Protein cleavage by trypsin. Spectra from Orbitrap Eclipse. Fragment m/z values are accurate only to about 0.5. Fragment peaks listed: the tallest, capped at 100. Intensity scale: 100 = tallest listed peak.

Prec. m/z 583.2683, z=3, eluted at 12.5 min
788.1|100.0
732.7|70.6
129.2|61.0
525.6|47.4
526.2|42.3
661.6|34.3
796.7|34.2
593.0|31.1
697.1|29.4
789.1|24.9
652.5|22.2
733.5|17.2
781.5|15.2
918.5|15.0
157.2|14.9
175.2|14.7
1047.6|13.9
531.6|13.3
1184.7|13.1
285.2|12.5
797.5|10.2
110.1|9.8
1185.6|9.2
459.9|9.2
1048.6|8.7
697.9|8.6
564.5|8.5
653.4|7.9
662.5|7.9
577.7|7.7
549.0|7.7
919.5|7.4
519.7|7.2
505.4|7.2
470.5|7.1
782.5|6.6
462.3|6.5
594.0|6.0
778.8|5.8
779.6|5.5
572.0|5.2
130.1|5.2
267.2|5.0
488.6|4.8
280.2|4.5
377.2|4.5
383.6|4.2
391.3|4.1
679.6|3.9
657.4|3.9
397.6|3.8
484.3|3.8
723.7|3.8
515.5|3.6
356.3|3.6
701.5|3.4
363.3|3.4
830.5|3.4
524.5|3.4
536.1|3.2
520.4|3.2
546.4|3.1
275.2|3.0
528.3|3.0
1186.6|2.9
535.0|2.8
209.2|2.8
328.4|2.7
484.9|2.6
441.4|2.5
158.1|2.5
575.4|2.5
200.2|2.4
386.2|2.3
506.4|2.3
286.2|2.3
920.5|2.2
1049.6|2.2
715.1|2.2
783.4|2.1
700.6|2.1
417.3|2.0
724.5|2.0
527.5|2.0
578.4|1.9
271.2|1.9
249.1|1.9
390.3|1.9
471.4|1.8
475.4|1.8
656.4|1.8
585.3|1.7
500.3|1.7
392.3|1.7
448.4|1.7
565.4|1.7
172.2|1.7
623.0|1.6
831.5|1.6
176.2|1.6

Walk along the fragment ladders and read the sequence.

The precursor at m/z 583.2683 with charge 3+ has a neutral mass of 1746.783 Da.

y ions read from the C-terminal end; the starting point is water plus a proton (19.018):
y1 175.2: +156.2 = R
y3 377.2: +202.0 = a gap (could be A + M, or D + S, or T + T, in either order)
y4 505.4: +128.2 = K/Q
y5 652.5: +147.1 = F
y6 781.5: +129.0 = E
y7 918.5: +137.0 = H
y8 1047.6: +129.1 = E
y9 1184.7: +137.1 = H
From the end of the y ladder to the whole peptide (MH+): 563.1 = an unassigned stretch

Reading from the N-terminal end, the b series starts at a proton (1.007):
b? 157.2: +156.2 = a gap (could be R, or G + V, in either order)
b? 285.2: +128.0 = K/Q
b? 356.3: +71.1 = A
b? 701.5: +345.2 = an unassigned stretch
b? 830.5: +129.0 = E

Joining the ladders at b 356.3 and y 1184.7: 207.8 = a gap (could be A + H, in either order)

These singly charged ions give only part of the sequence: {156.2}(K/Q)A{207.8}HEHEF(K/Q){202.0}R.

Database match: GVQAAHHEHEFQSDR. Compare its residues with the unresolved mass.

156.2: GV, 156.090 by calculation
207.8: AH, 208.096 by calculation
202.0: SD, 202.059 by calculation
The whole peptide comes to 1746.782 Da, against 1746.783 measured.

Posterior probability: 0.99
Annotated peaks:
175.2: y1
377.2: y3
505.4: y4
652.5: y5
781.5: y6
391.3: y6^2
918.5: y7
459.9: y7^2
1047.6: y8
524.5: y8^2
1184.7: y9
593.0: y9^2
661.6: y10^2
697.1: y11^2
732.7: y12^2
796.7: y13^2
531.6: y13^3
157.2: b2
285.2: b3
356.3: b4
701.5: b7
830.5: b8
484.3: b9^2
549.0: b10^2
525.6: b14^3
546.4: b6-H2O
129.2: a2
328.4: a4
564.5: b6 or y14^3
110.1: H immonium
506.4: y4 iso1
653.4: y5 iso1
782.5: y6 iso1
831.5: b8 iso1
919.5: y7 iso1
1048.6: y8 iso1
1185.6: y9 iso1